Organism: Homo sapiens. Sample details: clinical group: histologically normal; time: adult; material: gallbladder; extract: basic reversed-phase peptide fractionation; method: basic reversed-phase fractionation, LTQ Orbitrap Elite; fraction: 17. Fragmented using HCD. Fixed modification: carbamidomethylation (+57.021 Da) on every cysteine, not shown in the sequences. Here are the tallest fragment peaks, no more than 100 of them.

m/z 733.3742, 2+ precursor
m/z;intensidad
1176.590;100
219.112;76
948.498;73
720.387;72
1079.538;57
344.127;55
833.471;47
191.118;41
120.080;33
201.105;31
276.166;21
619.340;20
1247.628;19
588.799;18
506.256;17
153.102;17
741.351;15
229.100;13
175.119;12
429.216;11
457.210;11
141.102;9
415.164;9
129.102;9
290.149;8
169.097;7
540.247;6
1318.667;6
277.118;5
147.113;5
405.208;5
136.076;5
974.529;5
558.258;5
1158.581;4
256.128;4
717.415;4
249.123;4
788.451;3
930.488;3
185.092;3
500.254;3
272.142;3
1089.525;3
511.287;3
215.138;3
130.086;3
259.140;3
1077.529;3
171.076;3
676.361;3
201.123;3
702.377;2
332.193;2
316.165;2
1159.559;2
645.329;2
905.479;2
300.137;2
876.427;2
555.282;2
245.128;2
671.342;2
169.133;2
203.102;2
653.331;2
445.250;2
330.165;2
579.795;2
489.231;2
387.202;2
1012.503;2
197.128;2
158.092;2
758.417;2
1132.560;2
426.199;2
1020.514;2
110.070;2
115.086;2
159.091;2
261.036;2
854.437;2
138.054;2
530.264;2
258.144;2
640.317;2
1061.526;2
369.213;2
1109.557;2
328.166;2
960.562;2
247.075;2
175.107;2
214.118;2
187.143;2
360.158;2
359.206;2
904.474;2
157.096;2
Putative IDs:
#1 FAAPMDITLTETR | 0.99
Modified residues: none; Elemental formula: C64H104N16O21S; Precursor error: +3.8 ppm; Intensity explained: 82%; Backbone bonds with an ion: 12 of 12; From protein: C4b-binding protein alpha chain (C4BPA, P04003); Location: 58-70; Taxon: Homo sapiens
Peak assignments: 120.08 immonium F, 141.10 int. AP-CO, 158.09 y(1)-NH3+, 169.10 int. AP, 175.12 y(1)+, 187.14 int. IT-CO, 191.12 a(2)+, 197.13 int. IT-H2O, 201.11 int. PM-CO, 215.14 int. IT, 219.11 b(2)+, 229.10 int. PM, 247.08 int. MD, 259.14 y(2)-NH3+, 272.14 b(3)-H2O+, 276.17 y(2)+, 290.15 b(3)+, 300.14 int. APM, 330.17 int. DIT, 344.13 int. PMD, 359.21 a(4)+, 360.16 int. MDI, 387.20 b(4)+, 405.21 y(3)+, 415.16 int. APMD, 457.21 int. PMDI, 489.23 y(4)-NH3+, 506.26 y(4)+, 558.26 int. PMDIT, 579.80 y(10)-H2O++, 588.80 y(10)++, 619.34 y(5)+, 671.34 int. PMDITL, 702.38 y(6)-H2O+, 720.39 y(6)+, 833.47 y(7)+, 930.49 y(8)-H2O+, 948.50 y(8)+, 1061.53 b(10)+, 1079.54 y(9)+, 1158.58 y(10)-H2O+, 1159.56 y(10)-NH3+, 1176.59 y(10)+, 1247.63 y(11)+, 1318.67 y(12)+